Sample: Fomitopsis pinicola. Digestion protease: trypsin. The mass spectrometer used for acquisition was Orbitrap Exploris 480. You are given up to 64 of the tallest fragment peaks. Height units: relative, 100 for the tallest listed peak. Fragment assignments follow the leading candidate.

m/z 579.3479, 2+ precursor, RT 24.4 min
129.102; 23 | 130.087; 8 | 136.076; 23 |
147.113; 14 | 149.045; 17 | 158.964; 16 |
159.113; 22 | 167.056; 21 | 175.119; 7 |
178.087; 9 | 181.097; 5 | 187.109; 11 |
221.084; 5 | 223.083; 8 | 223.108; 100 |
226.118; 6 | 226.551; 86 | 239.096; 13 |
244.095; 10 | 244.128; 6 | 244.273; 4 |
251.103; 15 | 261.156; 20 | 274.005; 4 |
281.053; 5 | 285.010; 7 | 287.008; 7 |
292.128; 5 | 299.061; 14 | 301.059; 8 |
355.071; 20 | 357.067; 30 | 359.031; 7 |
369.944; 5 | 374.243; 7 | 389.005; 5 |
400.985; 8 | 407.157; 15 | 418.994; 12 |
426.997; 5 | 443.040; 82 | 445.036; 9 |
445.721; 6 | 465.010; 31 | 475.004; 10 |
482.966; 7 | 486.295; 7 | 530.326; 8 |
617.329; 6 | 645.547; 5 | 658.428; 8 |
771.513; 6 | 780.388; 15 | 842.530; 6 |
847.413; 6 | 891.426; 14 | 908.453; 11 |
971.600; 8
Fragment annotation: 129.102 -> y1-H2O; 130.087 -> y1-NH3; 147.113 -> y1; 159.113 -> a2; 187.109 -> b2; 374.243 -> y3; 486.295 -> y9²⁺; 530.326 -> y5; 658.428 -> y6; 771.513 -> y7; 842.530 -> y8; 971.600 -> y9
Proposed sequence: SVEALKGVQVK - very likely, 90%
Modifications: none
Precursor mass error: -0.3 ppm
Intensity explained: 15%
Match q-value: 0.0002